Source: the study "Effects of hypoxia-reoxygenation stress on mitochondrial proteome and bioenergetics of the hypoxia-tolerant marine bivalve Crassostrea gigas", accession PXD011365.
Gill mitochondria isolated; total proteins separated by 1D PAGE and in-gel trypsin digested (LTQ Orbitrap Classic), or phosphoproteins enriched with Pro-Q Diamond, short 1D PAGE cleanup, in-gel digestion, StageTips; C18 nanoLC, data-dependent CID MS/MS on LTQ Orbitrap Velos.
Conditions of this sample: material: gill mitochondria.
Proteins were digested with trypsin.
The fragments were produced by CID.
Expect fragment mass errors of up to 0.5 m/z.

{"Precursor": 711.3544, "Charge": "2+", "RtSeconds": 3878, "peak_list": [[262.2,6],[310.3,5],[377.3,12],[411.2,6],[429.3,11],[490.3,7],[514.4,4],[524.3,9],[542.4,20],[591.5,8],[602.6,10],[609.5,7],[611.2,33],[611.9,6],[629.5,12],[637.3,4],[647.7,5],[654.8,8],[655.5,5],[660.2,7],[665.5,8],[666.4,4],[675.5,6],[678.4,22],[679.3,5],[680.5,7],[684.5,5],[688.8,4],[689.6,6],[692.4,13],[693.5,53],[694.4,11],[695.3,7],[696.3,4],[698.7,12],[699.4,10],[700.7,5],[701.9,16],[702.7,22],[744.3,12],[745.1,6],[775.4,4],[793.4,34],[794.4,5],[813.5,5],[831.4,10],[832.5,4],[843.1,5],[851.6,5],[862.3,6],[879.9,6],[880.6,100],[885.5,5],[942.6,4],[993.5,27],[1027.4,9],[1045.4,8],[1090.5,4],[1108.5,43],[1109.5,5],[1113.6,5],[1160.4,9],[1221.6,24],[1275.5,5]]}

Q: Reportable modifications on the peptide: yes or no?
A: Modifications to report: none.

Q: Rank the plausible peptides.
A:
1. SLLDLSDSTLDDK: secure, 99%

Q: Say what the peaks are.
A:
262.2,y2
377.3,y3
411.2,b4-H2O
429.3,b4
490.3,y4
514.4,a5
524.3,b5-H2O
542.4,b5
611.2,y11^2
629.5,b6
678.4,y6
679.3,y6 isotope
702.7,precursor-H2O^2
744.3,b7
745.1,b7 isotope
775.4,y7-H2O
793.4,y7
794.4,y7 isotope
813.5,b8-H2O
831.4,b8
832.5,b8 isotope
880.6,y8
993.5,y9
1090.5,y10-H2O
1108.5,y10
1109.5,y10 isotope
1221.6,y11

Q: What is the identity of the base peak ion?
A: m/z 880.6 is due to y8, that is, the last 8 residues (SDSTLDDK), charge 1+.

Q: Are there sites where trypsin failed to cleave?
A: It has none.

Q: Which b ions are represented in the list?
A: b4, b5, b6, b7 and b8.